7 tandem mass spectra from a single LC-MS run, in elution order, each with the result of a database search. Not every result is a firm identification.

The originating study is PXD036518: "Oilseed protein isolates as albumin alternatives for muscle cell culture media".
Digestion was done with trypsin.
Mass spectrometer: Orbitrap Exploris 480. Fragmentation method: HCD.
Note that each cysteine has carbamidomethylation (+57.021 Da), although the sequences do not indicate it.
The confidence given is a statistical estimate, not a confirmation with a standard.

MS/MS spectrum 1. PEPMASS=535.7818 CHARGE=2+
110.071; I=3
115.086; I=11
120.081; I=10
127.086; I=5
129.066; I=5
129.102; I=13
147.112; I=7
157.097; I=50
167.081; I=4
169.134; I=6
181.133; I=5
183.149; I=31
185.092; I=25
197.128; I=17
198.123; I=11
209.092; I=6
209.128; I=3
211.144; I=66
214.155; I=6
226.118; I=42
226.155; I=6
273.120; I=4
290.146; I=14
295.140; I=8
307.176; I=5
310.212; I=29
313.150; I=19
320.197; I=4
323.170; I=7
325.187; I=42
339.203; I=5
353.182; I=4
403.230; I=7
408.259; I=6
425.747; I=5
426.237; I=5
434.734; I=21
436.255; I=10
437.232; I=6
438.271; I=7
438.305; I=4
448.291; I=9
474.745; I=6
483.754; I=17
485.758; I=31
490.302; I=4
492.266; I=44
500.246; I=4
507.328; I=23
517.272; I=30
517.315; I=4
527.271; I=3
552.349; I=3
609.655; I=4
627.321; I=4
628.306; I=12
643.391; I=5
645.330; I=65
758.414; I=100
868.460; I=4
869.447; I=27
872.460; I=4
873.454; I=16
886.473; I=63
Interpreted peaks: 157.097 a2, 167.081 b2-H2O, 185.092 b2, 198.123 int(PQ-CO), 226.118 int(PQ), 273.120 y2-NH3, 290.146 y2, 295.140 b3-H2O, 313.150 b3, 323.170 y5^2, 339.203 int(PQL), 403.230 y3, 426.237 b4, 434.734 y7-H2O^2, 483.754 y8-NH3^2, 492.266 y8^2, 500.246 y4-NH3, 517.272 y4, 527.271 prec-NH3^2, 627.321 y5-H2O, 628.306 y5-NH3, 645.330 y5, 758.414 y6, 868.460 y7-H2O, 869.447 y7-NH3, 886.473 y7
Hits:
1. SPQLQNLRD - 0.99
Formula: C44H75N15O16 | Explained intensity: 58% | Peptide ends: one end was not made by the enzyme

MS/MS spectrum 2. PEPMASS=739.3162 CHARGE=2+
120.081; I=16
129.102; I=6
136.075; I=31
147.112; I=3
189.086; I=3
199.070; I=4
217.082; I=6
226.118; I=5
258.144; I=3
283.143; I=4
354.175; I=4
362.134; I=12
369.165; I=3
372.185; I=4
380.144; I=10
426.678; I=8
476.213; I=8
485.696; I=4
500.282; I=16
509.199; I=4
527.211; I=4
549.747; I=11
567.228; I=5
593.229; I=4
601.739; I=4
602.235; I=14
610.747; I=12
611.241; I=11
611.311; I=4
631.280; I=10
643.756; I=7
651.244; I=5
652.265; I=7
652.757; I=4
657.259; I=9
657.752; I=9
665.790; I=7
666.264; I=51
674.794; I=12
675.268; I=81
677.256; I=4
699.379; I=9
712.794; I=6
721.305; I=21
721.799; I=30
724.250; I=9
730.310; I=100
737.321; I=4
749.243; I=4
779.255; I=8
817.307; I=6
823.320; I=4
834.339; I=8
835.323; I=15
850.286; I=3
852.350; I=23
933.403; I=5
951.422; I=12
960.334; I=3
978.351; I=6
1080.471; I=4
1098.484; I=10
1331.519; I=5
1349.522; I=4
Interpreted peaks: 120.081 imm(F), 129.102 y1-H2O, 136.075 imm(Y), 147.112 y1, 189.086 a2, 199.070 b2-H2O, 217.082 b2, 226.118 int(QP), 258.144 y2-NH3, 354.175 int(QPQ), 362.134 b3-H2O, 380.144 b3, 426.678 y7^2, 476.213 y8^2, 500.282 y4, 509.199 b4-H2O, 527.211 b4, 549.747 y9^2, 611.311 y5-NH3, 631.280 y10^2, 665.790 y11-H2O^2, 674.794 y11^2, 699.379 y6, 730.310 prec-H2O^2, 779.255 b6, 834.339 y7-H2O, 835.323 y7-NH3, 850.286 b7, 852.350 y7, 933.403 y8-H2O, 951.422 y8, 960.334 b8-H2O, 978.351 b8, 1080.471 y9-H2O, 1098.484 y9, 1331.519 b11
Hits:
1. ESYFVDAQPQQK + a calcium ion in place of two protons (+37.947 Da) (site open) - 0.90

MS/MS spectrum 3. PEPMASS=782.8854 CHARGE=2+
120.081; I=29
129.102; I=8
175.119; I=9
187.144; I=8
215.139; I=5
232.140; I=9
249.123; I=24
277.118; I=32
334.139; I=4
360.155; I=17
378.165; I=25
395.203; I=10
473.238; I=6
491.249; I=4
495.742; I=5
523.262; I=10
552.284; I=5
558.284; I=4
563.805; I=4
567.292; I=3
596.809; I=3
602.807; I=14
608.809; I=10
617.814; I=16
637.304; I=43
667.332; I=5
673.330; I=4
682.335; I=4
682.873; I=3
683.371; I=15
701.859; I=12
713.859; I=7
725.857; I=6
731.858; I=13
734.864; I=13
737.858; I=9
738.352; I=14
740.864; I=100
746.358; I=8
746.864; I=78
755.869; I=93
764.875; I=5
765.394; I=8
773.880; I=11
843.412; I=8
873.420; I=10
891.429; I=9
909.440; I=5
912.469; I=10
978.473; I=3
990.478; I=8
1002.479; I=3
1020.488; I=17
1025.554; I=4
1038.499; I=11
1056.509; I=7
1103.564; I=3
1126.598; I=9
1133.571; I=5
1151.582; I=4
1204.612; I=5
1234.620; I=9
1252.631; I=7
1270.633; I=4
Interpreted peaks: no ion series assigned
Hits: unassigned

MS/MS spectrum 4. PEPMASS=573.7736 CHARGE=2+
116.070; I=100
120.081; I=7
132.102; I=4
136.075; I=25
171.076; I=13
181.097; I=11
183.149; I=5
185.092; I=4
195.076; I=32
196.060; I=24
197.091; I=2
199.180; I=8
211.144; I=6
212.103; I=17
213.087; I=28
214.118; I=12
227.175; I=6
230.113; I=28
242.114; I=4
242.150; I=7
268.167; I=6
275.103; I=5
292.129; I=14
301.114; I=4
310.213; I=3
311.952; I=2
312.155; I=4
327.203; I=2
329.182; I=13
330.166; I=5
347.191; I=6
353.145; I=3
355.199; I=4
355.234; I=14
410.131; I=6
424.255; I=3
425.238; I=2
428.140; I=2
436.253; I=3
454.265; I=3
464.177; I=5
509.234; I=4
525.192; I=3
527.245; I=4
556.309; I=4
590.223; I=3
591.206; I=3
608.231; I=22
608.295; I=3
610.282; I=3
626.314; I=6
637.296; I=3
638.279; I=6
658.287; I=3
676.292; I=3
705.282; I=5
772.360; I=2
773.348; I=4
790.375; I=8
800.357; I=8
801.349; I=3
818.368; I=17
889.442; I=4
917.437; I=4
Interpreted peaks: 116.070 y1, 136.075 imm(Y), 183.149 int(PL-CO), 211.144 int(PL), 212.103 y2-H2O, 213.087 y2-NH3, 214.118 int(VN), 230.113 y2, 242.114 int(SGP), 268.167 int(GPL), 275.103 b2-NH3, 292.129 b2, 301.114 int(QGN[Deamidated]), 310.213 int(PLV), 312.155 y3-NH3, 327.203 int(LVN), 329.182 y3, 355.199 int(SGPL), 424.255 y4-H2O, 425.238 y4-NH3, 464.177 b4, 590.223 b6-H2O, 591.206 b6-NH3, 608.231 b6, 705.282 b7, 790.375 a8, 800.357 b8-H2O, 818.368 b8, 889.442 a9, 917.437 b9
Hits:
1. YQGN[Deamidated]SGPLVNP - 0.98
Formula: C50H75N13O18 | Explained intensity: 63% | Taxon: Glycine max

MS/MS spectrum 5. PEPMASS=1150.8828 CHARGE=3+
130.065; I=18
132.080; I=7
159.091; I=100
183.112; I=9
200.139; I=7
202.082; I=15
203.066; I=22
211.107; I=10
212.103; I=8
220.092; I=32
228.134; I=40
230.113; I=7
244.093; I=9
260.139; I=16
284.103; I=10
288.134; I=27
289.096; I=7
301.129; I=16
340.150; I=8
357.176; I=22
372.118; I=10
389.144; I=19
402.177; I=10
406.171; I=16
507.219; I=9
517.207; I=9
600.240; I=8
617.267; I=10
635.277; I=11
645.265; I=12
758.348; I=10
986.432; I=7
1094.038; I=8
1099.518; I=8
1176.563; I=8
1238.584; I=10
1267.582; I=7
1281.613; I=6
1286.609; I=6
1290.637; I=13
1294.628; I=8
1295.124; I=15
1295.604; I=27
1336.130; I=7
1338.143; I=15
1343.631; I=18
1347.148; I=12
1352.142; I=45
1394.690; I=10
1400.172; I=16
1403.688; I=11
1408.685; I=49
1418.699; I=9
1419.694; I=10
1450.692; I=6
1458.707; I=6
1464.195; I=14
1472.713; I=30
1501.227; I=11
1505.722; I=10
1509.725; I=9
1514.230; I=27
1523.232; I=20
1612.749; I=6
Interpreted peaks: 159.091 imm(W), 200.139 a2, 202.082 y2-H2O, 203.066 y2-NH3, 211.107 b2-NH3, 212.103 int(QT-H2O), 220.092 y2, 228.134 b2, 230.113 int(QT), 244.093 int(NE), 260.139 int(TW-CO), 288.134 int(TW), 289.096 int(CQ), 301.129 int(WN), 340.150 b3-NH3, 357.176 b3, 389.144 y3-NH3, 402.177 int(CQL), 406.171 y3, 507.219 y4, 517.207 b4, 617.267 y5-H2O, 635.277 y5, 645.265 b5, 758.348 b6, 986.432 b8, 1099.518 b9, 1176.563 y21^2, 1238.584 b21^2, 1267.582 b11-NH3, 1281.613 y23-NH3^2, 1295.604 b23^2, 1338.143 y24-H2O^2, 1343.631 b24-NH3^2, 1347.148 y24^2, 1352.142 b24^2, 1394.690 y25-H2O^2, 1400.172 b25-NH3^2, 1403.688 y25^2, 1408.685 b25^2, 1458.707 y26-H2O^2, 1464.195 b26-NH3^2, 1472.713 b26^2, 1514.230 b27-H2O^2, 1523.232 b27^2
Hits:
1. LNECQLNNLNALEPDHRVESEGGLIQTWNS - 0.99
Formula: C145H228N44O52S | Explained intensity: 82% | Taxon: Glycine max | Peptide ends: one end was not made by the enzyme

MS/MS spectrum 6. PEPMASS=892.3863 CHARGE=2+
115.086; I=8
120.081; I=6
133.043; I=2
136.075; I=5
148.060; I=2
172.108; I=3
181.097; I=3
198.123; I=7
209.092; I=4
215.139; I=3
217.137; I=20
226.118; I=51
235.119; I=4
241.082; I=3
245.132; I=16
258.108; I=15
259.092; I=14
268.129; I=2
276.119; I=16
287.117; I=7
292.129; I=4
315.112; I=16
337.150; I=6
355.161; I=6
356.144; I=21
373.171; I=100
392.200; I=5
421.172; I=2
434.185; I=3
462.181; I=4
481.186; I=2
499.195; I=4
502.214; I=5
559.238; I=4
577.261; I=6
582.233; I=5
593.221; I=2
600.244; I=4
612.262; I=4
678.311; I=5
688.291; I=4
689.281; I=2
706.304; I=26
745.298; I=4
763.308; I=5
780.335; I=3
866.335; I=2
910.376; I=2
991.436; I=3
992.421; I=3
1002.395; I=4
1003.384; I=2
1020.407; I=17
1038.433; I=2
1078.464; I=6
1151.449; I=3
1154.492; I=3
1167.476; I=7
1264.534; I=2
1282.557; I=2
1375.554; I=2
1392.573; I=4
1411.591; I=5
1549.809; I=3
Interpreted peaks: 120.081 imm(F), 133.043 imm(C(cam)), 136.075 imm(Y), 148.060 y1, 198.123 int(PQ-CO), 217.137 a2, 226.118 int(PQ), 245.132 b2, 258.108 y2-H2O, 259.092 y2-NH3, 276.119 y2, 292.129 int(YQ), 315.112 int(PGC), 355.161 y3-H2O, 356.144 y3-NH3, 373.171 y3, 392.200 b3, 421.172 int(YQE), 462.181 int(FPGC), 499.195 int(PGCPS), 502.214 y4, 577.261 int(PSTYQ), 600.244 int(PGCPST), 612.262 y5-H2O, 678.311 a6, 688.291 b6-H2O, 706.304 b6, 991.436 b9, 1078.464 y9, 1154.492 b10, 1282.557 b11, 1375.554 y12-NH3, 1392.573 y12, 1411.591 b12
Hits:
1. MIFPGCPSTYQEPQE - 0.99
Formula: C78H114N18O26S2 | Explained intensity: 77% | Taxon: Glycine max | Peptide ends: one end was not made by the enzyme

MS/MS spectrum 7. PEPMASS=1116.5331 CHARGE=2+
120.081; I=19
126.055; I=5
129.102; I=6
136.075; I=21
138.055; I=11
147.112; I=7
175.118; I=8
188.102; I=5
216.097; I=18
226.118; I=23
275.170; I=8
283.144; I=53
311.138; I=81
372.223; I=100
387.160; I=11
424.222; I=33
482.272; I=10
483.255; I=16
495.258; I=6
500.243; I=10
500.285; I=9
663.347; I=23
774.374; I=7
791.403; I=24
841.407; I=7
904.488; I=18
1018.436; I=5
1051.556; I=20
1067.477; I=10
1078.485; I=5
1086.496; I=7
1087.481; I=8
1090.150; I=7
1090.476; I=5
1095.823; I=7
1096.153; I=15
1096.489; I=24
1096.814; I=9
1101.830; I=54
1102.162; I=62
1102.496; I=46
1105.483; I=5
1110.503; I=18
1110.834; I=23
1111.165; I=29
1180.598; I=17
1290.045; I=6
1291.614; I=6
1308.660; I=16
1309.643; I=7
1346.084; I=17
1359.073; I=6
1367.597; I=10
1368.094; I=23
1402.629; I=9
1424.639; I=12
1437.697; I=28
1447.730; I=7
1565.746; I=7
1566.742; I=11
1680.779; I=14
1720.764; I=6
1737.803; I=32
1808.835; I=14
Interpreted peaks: 120.081 imm(F), 129.102 y1-H2O, 136.075 imm(Y), 147.112 y1, 226.118 int(QP), 275.170 y2, 283.144 a2, 311.138 b2, 372.223 y3, 424.222 b3, 482.272 y4-H2O, 483.255 y4-NH3, 495.258 b4, 500.285 y4, 663.347 y5, 774.374 y6-NH3, 791.403 y6, 904.488 y7, 1051.556 y8, 1180.598 y9, 1308.660 y10, 1424.639 b12-NH3, 1437.697 y11, 1566.742 y12, 1680.779 y13, 1720.764 y14-NH3, 1737.803 y14, 1808.835 y15
Hits:
1. FYLAGNQ[Deamidated]EQEFLQYQPQK - 0.60
2. FYLAGN[Deamidated]QEQEFLQYQPQK - 0.40
These differ only in where the modification sits.
Taxon: Glycine max